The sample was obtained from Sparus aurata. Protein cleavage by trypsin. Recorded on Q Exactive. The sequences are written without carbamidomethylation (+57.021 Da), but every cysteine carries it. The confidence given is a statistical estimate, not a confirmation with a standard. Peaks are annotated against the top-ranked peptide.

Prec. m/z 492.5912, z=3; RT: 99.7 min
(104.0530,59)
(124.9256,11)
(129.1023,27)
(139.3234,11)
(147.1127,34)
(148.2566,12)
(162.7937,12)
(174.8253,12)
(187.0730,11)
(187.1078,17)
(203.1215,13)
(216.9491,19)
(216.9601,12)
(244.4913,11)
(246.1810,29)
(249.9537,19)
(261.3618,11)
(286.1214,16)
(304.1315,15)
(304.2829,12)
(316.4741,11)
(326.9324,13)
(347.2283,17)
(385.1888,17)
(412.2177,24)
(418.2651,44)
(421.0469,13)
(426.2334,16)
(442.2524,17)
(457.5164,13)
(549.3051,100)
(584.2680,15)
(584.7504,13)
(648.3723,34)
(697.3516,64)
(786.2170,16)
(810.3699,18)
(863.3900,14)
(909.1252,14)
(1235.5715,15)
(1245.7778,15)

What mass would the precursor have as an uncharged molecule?
1474.752 Da [(m/z − 1.00728) × 3].

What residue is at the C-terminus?
It is lysine (K).

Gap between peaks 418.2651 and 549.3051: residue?
The gap comes to 131.0400. The residue that fits is methionine (M), residue mass 131.0405.

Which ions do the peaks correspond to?
mz,ion
549.3051,y5
697.3516,b8
104.0530,immonium M
418.2651,y4
147.1127,y1
648.3723,y6
246.1810,y2
129.1023,y1-18
412.2177,internal PSAGV
347.2283,y3
286.1214,internal MAT-18
426.2334,b5
304.1315,internal MAT

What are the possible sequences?
LPSAGVGDMVMATVK (almost certain, 99%)